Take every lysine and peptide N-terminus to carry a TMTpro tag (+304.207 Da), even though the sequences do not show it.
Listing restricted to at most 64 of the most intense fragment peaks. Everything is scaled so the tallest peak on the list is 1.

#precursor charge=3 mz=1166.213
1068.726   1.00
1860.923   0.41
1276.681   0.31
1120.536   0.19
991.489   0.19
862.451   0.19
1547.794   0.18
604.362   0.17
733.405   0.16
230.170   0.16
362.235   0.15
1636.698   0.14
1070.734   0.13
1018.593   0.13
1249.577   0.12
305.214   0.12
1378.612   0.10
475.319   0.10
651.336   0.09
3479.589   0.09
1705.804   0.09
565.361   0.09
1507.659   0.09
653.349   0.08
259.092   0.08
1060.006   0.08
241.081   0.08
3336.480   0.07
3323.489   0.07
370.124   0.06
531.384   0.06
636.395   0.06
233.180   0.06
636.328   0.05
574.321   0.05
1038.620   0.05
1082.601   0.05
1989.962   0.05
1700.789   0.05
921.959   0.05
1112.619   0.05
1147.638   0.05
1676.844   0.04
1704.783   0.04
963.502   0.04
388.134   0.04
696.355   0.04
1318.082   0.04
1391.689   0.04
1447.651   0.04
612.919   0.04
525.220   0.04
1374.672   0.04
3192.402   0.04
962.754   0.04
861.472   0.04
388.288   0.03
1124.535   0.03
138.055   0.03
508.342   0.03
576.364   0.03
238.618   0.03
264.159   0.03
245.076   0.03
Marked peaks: 508.342 y2, 565.361 y3, 636.395 y4, 1018.593 y7, 1147.638 y8, 574.321 y8 2+, 1276.681 y9, 696.355 y10 2+, 1547.794 y12, 1676.844 y13, 1860.923 y15, 1989.962 y16, 1060.006 y17 2+, 1124.535 y18 2+, 362.235 b1, 475.319 b2, 604.362 b3, 733.405 b4, 862.451 b5, 991.489 b6, 1120.536 b7, 1249.577 b8, 1378.612 b9, 1507.659 b10, 1636.698 b11, 1318.082 b20 2+, 1374.672 y10-NH3, 921.959 y15-H2O 2+, 576.364 a3, 241.081 internal-EE-H2O, 245.076 internal-DE, 259.092 internal-EE, 370.124 internal-EEE-H2O, 388.134 internal-EEE, 305.214 intact tag
Proposed sequence: GLEEEEEEEEEPSEGVDEERPEAGGK
Confidence: 0.99
PTMs: only the fixed ones
Calculated mass: 3495.6146 Da
Intensity explained: 58%
Bond coverage: 21 of 25
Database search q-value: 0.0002
Protein match: GRB10-interacting GYF protein 1 (Gigyf1, Q99MR1)
Organism: Mus musculus
Neutral mass: 3495.617 Da

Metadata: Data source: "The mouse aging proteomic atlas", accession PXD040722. The sample was sourced from Mus musculus. Sample conditions: strain: C57BL/6J; genotype: wild type; mixed in run: ages 6, 15, 24 and 30 months. Digestion was done with trypsin. Analysis was carried out on Orbitrap Fusion Lumos.